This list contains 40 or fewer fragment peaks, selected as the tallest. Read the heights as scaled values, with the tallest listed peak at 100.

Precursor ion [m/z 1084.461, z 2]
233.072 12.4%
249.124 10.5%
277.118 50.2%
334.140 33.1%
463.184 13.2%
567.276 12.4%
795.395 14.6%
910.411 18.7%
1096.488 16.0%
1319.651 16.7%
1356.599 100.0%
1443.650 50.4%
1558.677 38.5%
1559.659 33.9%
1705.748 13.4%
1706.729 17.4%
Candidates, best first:
1. GEFEFDSPYWDDISDFAK | 0.99
Explained intensity: 82%
Bonds covered: 9 of 17
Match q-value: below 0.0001
Order not shown by the fragments: G1-F3, P8-Y9, D12-I13, S14-K18
Fragment matches: 567.28 is y(5), 795.40 is y(7), 910.41 is y(8), 1096.49 is y(9), 1356.60 is y(11), 1443.65 is y(12), 1558.68 is y(13), 1705.75 is y(14), 334.14 is b(3), 463.18 is b(4), 249.12 is internal EF-CO, 277.12 is internal EF

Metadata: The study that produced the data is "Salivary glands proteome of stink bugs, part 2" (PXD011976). This one is from Nezara viridula. Recorded for this sample: material: salivary glands; sex and stage: mature female; extract: soluble protein extract, trypsin digest. Enzyme used for proteolysis: trypsin. The spectra were recorded on Q Exactive Plus.